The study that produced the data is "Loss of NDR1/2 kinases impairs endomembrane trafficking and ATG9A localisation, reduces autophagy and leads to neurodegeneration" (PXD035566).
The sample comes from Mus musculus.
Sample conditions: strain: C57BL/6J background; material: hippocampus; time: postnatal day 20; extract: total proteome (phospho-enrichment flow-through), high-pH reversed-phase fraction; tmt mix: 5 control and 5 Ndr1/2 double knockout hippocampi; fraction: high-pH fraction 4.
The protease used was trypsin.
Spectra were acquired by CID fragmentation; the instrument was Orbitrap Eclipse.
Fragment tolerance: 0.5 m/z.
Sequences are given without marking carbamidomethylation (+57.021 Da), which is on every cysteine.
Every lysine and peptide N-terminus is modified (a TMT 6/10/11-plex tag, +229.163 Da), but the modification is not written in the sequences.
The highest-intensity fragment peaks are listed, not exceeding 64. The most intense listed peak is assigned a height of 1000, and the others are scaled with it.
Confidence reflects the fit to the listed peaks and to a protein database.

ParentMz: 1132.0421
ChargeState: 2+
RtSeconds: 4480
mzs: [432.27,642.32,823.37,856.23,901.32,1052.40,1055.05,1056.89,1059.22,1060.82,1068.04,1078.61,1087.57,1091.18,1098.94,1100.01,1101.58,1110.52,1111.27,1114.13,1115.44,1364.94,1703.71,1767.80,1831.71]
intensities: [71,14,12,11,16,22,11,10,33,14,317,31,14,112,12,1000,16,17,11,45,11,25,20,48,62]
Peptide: SDPLCVM(+15.99)YTQGM(+15.99)ENK
Conf.: 0.90
Modified residues: oxidation on M7 and oxidation on M12; Chemical formula: C89[13C]8H157N21[15N]2O32S3; Share of listed intensity explained: 10%; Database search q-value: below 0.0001; Protein's organism: Mus musculus; Order not fixed by the main ion series: S1-D2, P3-L4, C5-V6, M7-Y8, T9-Q10, G11-K15
Fragment assignments: y5 at 823.37, y7 +TQ at 1052.40, y13 at 1831.71, b2 +SD at 432.27, b4 +PL at 642.32, b6 +CV at 901.32